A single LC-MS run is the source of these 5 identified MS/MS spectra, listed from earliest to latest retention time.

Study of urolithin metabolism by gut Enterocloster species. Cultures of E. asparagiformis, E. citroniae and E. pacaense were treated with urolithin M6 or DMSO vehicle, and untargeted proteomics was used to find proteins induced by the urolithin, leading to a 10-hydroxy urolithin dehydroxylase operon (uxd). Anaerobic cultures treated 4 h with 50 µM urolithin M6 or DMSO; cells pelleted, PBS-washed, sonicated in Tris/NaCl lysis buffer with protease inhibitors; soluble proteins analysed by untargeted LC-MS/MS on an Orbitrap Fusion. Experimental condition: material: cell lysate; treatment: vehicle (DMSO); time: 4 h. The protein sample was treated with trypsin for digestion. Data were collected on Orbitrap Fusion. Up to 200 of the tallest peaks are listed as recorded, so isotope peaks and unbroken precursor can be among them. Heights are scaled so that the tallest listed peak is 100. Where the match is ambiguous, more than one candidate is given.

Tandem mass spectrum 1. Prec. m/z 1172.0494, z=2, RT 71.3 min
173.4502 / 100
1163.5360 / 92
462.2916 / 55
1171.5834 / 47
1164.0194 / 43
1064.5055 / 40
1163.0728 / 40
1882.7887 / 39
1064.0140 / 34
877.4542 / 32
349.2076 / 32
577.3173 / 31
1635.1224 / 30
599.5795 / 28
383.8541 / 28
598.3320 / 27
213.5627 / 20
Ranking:
* SEGVITRDEYSNDSNVDLTTK	0.90
Mass error: -1.3 ppm
Order not shown by the fragments: S1-E2, G3-D13, S14-V16, T19-K21
Fragment ions:
precursor-17^2+ 1163.5360
y4 462.2916
y19^2+ 1064.0140
y8 877.4542
y3 349.2076
y5 577.3173

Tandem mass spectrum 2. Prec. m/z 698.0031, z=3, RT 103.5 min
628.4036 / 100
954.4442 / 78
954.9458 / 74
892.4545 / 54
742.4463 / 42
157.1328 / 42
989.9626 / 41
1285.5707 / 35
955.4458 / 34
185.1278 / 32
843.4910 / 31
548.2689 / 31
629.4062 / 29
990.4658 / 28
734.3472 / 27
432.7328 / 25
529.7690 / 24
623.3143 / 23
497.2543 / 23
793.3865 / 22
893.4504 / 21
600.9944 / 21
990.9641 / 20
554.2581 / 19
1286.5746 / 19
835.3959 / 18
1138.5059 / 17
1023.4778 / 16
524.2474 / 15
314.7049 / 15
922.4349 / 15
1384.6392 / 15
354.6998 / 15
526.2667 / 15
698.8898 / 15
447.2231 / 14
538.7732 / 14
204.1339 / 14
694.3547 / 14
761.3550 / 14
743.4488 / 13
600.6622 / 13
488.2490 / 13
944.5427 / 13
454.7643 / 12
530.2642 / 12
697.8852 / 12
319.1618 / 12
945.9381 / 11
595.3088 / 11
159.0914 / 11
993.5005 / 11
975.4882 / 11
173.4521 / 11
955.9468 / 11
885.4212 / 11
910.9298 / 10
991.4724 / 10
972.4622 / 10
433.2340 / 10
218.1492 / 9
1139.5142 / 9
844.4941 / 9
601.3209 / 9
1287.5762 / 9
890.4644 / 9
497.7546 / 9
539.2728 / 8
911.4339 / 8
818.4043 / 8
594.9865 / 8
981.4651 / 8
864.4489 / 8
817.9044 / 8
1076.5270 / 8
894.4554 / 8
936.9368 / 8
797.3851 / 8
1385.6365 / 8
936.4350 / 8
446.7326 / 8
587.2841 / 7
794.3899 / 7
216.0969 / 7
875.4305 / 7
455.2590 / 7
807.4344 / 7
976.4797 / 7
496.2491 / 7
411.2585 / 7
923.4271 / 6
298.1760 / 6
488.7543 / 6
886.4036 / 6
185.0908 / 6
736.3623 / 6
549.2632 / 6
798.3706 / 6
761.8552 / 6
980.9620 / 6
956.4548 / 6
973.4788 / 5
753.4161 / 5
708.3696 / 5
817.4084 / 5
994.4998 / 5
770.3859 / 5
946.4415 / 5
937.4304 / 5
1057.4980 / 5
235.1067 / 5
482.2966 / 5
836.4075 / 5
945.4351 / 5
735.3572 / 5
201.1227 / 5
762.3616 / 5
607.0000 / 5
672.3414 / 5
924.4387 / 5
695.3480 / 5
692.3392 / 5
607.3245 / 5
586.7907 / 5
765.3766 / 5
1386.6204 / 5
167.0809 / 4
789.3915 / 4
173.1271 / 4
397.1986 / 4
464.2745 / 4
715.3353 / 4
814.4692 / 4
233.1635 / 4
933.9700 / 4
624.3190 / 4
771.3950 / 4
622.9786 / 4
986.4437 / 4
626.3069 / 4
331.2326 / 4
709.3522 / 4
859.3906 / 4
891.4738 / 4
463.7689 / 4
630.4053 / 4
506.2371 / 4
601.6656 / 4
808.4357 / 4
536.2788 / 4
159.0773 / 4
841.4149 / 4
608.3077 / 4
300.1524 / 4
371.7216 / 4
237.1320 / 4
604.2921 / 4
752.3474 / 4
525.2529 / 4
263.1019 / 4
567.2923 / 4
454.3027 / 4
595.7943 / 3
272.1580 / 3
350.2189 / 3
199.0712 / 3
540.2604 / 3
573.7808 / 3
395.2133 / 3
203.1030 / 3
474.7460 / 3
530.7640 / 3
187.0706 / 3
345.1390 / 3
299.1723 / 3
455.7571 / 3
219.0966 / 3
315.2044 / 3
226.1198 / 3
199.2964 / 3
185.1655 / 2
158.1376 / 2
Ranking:
* LASGELHVFDTSTWTQDGK	0.99
Mass error: -1.6 ppm
Order not shown by the fragments: G4-E5, G18-K19
Fragment ions:
y17^2+ 954.4442
y17^2+ isotope 954.9458
a2 157.1328
y18^2+ 989.9626
y11 1285.5707
y17^2+ 2nd isotope 955.4458
b2 185.1278
y5 548.2689
y18^2+ isotope 990.4658
y6 734.3472
y18^2+ 2nd isotope 990.9641
y11 isotope 1286.5746
y7 835.3959
y10 1138.5059
y9 1023.4778
y8 922.4349
y12 1384.6392
b10-18^2+ 526.2667
y4 447.2231
y2 204.1339
y13^2+ 761.3550
y5-18 530.2642
y3 319.1618
y17-17^2+ 945.9381
immonium W 159.0914
y17^2+ 3rd isotope 955.9468
y16^2+ 910.9298
y18^2+ 3rd isotope 991.4724
y10 isotope 1139.5142
y11 2nd isotope 1287.5762
y16^2+ isotope 911.4339
y14^2+ isotope 818.4043
y18-18^2+ isotope 981.4651
y14^2+ 817.9044
b17-17^2+ isotope 936.9368
y12 isotope 1385.6365
b17-17^2+ 936.4350
ASG internal 216.0969
b8 807.4344
y13^2+ isotope 761.8552
y18-18^2+ 980.9620
b7 708.3696
y17-17^2+ isotope 946.4415
b17-17^2+ 2nd isotope 937.4304
y17-18^2+ 945.4351
y6 isotope 735.3572
y13^2+ 2nd isotope 762.3616
b8 isotope 808.4357
y13-18^2+ 752.3474
b3 272.1580
LHV internal 350.2189
b8-18^2+ 395.2133
TQD internal 345.1390
a2 isotope 158.1376

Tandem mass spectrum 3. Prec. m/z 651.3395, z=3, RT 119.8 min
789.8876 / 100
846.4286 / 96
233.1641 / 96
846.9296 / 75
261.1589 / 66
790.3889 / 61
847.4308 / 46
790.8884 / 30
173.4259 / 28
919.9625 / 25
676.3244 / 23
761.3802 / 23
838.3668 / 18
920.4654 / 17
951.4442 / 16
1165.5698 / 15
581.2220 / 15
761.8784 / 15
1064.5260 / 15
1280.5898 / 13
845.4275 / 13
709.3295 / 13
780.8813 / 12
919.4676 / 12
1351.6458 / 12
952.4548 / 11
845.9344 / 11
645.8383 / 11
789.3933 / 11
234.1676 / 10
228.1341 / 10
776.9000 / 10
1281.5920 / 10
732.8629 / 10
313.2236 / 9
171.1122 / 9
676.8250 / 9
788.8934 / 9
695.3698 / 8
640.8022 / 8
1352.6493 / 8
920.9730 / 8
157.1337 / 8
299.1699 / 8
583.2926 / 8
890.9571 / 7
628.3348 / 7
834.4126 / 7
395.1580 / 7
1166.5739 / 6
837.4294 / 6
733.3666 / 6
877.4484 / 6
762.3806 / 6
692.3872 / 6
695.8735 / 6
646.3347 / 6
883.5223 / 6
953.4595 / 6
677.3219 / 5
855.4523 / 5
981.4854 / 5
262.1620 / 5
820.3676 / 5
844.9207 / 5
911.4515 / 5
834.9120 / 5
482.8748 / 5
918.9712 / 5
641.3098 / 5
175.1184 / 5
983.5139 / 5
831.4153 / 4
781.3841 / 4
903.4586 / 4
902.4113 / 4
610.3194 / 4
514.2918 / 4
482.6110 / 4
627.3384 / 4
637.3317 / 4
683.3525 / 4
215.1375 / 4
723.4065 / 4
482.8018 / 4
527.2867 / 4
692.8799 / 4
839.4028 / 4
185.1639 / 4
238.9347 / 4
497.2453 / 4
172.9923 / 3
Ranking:
* IFIGGLADTLIEKGEC[+58.0055]SK	0.90
Fragment ions:
y15^2+ 789.8876
y16^2+ 846.4286
a2 233.1641
y16^2+ isotope 846.9296
b2 261.1589
y15^2+ isotope 790.3889
y16^2+ 2nd isotope 847.4308
y15^2+ 2nd isotope 790.8884
y17^2+ 919.9625
y12^2+ 676.3244
y14^2+ 761.3802
y7 838.3668
y17^2+ isotope 920.4654
y8 951.4442
y10 1165.5698
y5 581.2220
y14^2+ isotope 761.8784
y9 1064.5260
y11 1280.5898
y6 709.3295
y15-18^2+ 780.8813
y12 1351.6458
y8 isotope 952.4548
a2 isotope 234.1676
IGG internal 228.1341
y11 isotope 1281.5920
y13^2+ 732.8629
IG internal 171.1122
y12^2+ isotope 676.8250
y11^2+ 640.8022
y12 isotope 1352.6493
y17^2+ 2nd isotope 920.9730
GGLA internal 299.1699
y10^2+ 583.2926
y3 395.1580
y10 isotope 1166.5739
y16-18^2+ 837.4294
y13^2+ isotope 733.3666
y14^2+ 2nd isotope 762.3806
y8 2nd isotope 953.4595
y12^2+ 2nd isotope 677.3219
b2 isotope 262.1620
y17-17^2+ 911.4515
y11^2+ isotope 641.3098
y15-18^2+ isotope 781.3841
b17^2+ 903.4586
TL internal 215.1375

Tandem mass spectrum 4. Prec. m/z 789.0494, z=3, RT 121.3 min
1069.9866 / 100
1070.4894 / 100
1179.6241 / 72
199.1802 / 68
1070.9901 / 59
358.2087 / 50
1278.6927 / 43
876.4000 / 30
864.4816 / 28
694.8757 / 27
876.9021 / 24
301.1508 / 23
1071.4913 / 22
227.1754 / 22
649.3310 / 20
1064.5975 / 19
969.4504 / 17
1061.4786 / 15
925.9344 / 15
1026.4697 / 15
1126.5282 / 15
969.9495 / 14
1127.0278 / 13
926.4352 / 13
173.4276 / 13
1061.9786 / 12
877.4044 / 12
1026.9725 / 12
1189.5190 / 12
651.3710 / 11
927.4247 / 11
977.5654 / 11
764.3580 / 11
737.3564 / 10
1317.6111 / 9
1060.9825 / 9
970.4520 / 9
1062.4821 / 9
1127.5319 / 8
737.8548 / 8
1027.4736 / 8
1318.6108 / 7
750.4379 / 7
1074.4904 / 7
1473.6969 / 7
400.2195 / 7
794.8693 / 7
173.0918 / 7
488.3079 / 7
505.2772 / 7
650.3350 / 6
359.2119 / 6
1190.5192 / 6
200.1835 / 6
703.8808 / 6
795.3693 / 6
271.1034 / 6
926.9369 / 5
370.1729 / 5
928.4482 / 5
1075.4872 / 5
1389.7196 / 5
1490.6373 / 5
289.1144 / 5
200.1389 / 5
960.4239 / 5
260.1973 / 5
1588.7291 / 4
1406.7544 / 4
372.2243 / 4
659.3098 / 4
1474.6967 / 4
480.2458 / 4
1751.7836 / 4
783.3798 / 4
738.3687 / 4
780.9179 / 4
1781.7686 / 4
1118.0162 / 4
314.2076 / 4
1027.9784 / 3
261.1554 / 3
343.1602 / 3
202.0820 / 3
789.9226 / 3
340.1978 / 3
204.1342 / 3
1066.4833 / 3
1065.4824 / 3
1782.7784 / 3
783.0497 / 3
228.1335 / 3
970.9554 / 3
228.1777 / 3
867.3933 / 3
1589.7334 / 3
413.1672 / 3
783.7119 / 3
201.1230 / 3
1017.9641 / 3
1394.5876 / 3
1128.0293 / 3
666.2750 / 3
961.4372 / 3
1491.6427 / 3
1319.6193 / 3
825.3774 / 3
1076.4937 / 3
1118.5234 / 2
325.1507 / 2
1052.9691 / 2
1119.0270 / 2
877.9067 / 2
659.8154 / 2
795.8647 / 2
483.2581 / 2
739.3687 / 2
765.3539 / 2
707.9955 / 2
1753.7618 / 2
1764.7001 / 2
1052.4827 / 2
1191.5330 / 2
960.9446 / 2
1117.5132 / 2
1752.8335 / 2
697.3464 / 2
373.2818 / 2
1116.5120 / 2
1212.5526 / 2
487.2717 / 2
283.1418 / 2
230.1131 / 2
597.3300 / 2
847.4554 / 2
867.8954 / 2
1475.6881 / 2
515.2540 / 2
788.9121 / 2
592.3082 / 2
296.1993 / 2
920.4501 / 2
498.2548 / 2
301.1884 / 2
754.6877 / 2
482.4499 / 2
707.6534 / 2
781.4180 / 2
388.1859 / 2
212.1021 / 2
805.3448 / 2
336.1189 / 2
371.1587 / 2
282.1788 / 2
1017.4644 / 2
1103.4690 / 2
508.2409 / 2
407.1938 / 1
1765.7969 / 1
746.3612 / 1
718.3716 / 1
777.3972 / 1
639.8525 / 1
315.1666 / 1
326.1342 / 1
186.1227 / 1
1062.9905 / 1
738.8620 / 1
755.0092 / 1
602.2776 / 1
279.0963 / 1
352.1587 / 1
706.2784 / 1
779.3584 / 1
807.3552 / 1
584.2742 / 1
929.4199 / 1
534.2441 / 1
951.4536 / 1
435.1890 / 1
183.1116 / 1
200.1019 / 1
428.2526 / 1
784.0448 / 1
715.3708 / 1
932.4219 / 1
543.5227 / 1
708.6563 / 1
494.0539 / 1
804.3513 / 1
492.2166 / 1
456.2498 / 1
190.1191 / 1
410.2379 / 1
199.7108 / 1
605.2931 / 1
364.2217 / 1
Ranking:
* LLSNSVYDGVKDFYDGSFPGGK	0.99
Mass error: -0.4 ppm
Order not shown by the fragments: G9-V10, G21-K22
Fragment ions:
y20^2+ 1069.9866
y20^2+ isotope 1070.4894
a2 199.1802
y20^2+ 2nd isotope 1070.9901
y4 358.2087
y16^2+ 876.4000
y16^2+ isotope 876.9021
y20^2+ 3rd isotope 1071.4913
b2 227.1754
y7 649.3310
y18^2+ 969.4504
y20-17^2+ 1061.4786
y17^2+ 925.9344
y19^2+ 1026.4697
y21^2+ 1126.5282
y18^2+ isotope 969.9495
y21^2+ isotope 1127.0278
y17^2+ isotope 926.4352
y20-17^2+ isotope 1061.9786
y16^2+ 2nd isotope 877.4044
y19^2+ isotope 1026.9725
y11 1189.5190
y9 927.4247
y8 764.3580
y14^2+ 737.3564
y12 1317.6111
y20-18^2+ 1060.9825
y18^2+ 2nd isotope 970.4520
y20-17^2+ 2nd isotope 1062.4821
y21^2+ 2nd isotope 1127.5319
y14^2+ isotope 737.8548
y19^2+ 2nd isotope 1027.4736
y12 isotope 1318.6108
y10 1074.4904
y14 1473.6969
y15^2+ 794.8693
y5 505.2772
y7 isotope 650.3350
y4 isotope 359.2119
y11 isotope 1190.5192
y15^2+ isotope 795.3693
SNS-18 internal 271.1034
y17^2+ 2nd isotope 926.9369
y10 isotope 1075.4872
SNS internal 289.1144
y15 1588.7291
y12^2+ 659.3098
y14 isotope 1474.6967
y16 1751.7836
precursor-18^3+ isotope 783.3798
y21-17^2+ 1118.0162
b3 314.2076
y19^2+ 3rd isotope 1027.9784
y3 261.1554
SN internal 202.0820
y4-18 340.1978
y2 204.1342
precursor-18^3+ 783.0497
y18^2+ 3rd isotope 970.9554
b2 isotope 228.1777
y16-18^2+ 867.3933
y15 isotope 1589.7334
precursor-18^3+ 2nd isotope 783.7119
LS internal 201.1230
y19-17^2+ 1017.9641
y21^2+ 3rd isotope 1128.0293
y12 2nd isotope 1319.6193
y10 2nd isotope 1076.4937
y21-17^2+ isotope 1118.5234
y21-17^2+ 2nd isotope 1119.0270
y16^2+ 3rd isotope 877.9067
y12^2+ isotope 659.8154
y15^2+ 2nd isotope 795.8647
y11 2nd isotope 1191.5330
y18-17^2+ 960.9446
b6-17 597.3300
y16-18^2+ isotope 867.8954
y14 2nd isotope 1475.6881
y6 592.3082
b3-18 296.1993
b5-17 498.2548
SNSV internal 388.1859
PGG internal 212.1021
YDG internal 336.1189
y19-18^2+ 1017.4644
LSN internal 315.1666
y2-18 186.1227
y20-17^2+ 3rd isotope 1062.9905
YD internal 279.0963
VYDG internal 435.1890
LS-18 internal 183.1116
b4 428.2526
precursor-18^3+ 3rd isotope 784.0448
b4-18 410.2379
Probable second peptide in the scan: TAQVDSINVYDILK, charge 2, m/z 789.92; its peaks: b2 173.0918, y2 260.1973, b3 301.1508, y3 373.2818, b4 400.2195, y4 488.3079, b6 602.2776, y5 651.3710, y6 750.4379, y7 864.4816, y8 977.5654, y9 1064.5975, y10 1179.6241, y11 1278.6927, y12 1406.7544

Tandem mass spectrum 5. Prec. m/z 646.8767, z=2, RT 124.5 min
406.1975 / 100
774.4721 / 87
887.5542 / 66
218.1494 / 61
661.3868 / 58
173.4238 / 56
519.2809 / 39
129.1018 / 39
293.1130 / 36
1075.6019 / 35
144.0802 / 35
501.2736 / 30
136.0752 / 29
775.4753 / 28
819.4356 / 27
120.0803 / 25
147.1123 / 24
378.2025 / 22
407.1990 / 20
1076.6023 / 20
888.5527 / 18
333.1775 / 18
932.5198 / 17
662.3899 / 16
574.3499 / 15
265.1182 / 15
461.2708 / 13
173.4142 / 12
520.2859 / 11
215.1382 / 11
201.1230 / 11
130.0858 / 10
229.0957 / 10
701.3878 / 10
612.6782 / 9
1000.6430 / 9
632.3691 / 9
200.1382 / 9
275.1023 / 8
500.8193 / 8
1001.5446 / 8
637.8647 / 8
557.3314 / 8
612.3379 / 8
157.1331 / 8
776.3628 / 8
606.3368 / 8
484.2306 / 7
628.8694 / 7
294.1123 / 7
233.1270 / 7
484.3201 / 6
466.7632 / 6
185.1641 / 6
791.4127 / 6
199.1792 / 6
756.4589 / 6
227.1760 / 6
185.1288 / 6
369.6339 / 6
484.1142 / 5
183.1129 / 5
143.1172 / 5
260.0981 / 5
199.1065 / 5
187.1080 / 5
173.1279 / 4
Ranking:
* IYELLSTVGLGK	0.90
Mass error: +0.1 ppm
Order not shown by the fragments: I1-E3, T7-G11
Fragment ions:
b3 406.1975
y8 774.4721
y9 887.5542
y7 661.3868
b4 519.2809
y1-18 129.1018
YE internal 293.1130
b4-18 501.2736
immonium Y 136.0752
y8 isotope 775.4753
y1 147.1123
a3 378.2025
b3 isotope 407.1990
y9 isotope 888.5527
y7 isotope 662.3899
y6 574.3499
YE-28 internal 265.1182
b4 isotope 520.2859
LS internal 201.1230
y1-17 130.0858
b6-18 701.3878
b5 632.3691
YE-18 internal 275.1023
precursor-18^2+ 637.8647
y6-17 557.3314
LL-28 internal 199.1792
y8-18 756.4589
LL internal 227.1760
LS-18 internal 183.1129
y2-17 187.1080
LS-28 internal 173.1279